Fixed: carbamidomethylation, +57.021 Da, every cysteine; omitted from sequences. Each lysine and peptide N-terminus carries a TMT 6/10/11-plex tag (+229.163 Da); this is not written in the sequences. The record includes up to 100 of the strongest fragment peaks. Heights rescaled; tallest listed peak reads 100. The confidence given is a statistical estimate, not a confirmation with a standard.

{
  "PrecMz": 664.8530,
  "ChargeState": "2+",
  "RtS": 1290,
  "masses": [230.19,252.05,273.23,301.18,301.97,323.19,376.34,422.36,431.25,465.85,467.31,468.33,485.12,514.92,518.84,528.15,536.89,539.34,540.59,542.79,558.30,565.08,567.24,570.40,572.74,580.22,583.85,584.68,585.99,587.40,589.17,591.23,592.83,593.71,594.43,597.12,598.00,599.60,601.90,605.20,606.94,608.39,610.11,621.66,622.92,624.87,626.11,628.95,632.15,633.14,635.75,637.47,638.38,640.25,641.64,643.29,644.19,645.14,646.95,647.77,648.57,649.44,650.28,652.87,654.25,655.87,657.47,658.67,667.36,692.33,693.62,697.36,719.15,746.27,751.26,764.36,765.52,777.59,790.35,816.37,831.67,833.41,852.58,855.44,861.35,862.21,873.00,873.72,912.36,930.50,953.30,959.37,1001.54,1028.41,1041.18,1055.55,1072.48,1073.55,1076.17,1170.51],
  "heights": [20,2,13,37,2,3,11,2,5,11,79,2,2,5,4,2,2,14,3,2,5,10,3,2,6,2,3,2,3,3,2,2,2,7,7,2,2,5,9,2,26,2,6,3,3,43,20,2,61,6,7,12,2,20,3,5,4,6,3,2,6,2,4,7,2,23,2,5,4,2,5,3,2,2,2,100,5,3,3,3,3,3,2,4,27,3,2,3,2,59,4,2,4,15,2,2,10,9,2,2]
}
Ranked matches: {"APS[+79.9663]PGAYK": "99%"}
Mods: phosphorylation on S3
Monoisotopic mass: 1327.6943 Da
Error: -2.1 ppm
Cleavages seen: 5 of 7
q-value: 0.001
Protein: Atrophin-1 (ATN1, P54259)
Position in protein: 643-650
Measured neutral mass: 1327.691 Da
Interpreted peaks: 764.36 = y5+, 467.31 = b3-H3PO4+, 930.50 = y7-H3PO4+, 301.18 = b1+, 655.87 = parent-H2O++, 1028.41 = y7+, 539.34 = y2+, 273.23 = a1+, 376.34 = y1+, 465.85 = y7-H3PO4++, 565.08 = b3+, 765.52 = y5+ isotope, 667.36 = y4+, 855.44 = b7-H3PO4+, 953.30 = b7+, 650.28 = y4-NH3+, 790.35 = b6+, 833.41 = y6-H3PO4+, 692.33 = b6-H3PO4+, 468.33 = b3-H3PO4+ isotope

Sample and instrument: The origin of the sample is Homo sapiens. Digestion protease: trypsin. Setup: Orbitrap Fusion Lumos, CID. Fragment m/z values are accurate only to about 0.5.